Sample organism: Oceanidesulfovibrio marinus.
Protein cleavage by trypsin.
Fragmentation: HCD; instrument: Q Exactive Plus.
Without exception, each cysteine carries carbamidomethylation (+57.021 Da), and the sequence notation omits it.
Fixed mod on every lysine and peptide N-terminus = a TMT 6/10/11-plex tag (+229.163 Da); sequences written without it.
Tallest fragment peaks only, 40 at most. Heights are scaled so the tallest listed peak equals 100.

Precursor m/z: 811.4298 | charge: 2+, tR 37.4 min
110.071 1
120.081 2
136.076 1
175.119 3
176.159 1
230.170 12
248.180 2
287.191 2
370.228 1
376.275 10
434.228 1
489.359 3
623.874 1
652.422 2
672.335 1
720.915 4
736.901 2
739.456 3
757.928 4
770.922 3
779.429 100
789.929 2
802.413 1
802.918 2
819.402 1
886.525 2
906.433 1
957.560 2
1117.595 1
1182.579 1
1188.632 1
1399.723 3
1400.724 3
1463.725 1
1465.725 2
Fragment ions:
| m/z | ion |
|---|---|
| 376.275 | y1 +K |
| 489.359 | y2 +L |
| 652.422 | y3 +Y |
| 739.456 | y4 +S |
| 886.525 | y5 +F |
| 957.560 | y6 +A |
| 1117.595 | y7 +C |
| 1188.632 | y8 +A |
| 287.191 | b1 +G |
| 434.228 | b2 +M(ox) |
| 370.228 | b2-CH4SO |
| 672.335 | b5-CH4SO |
| 819.402 | b6-CH4SO |
| 906.433 | b7-CH4SO |
| 1182.579 | b9-CH4SO |
| 779.429 | precursor-CH4SO++ |
| 802.918 | precursor-NH3++ |
| 120.081 | imm(F) |
| 136.076 | imm(Y) |
| 230.170 | tag ion |
Interpretation: GM(ox)ACAFSYLK 99%
Intensity explained: 82% | Bond coverage: 9 of 9 | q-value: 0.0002 | From protein: Threonine synthase (thrC, A0A6P1ZHD2) | Organism: Oceanidesulfovibrio marinus | Neutral mass: 1620.845 Da | Residues the ladder does not order: none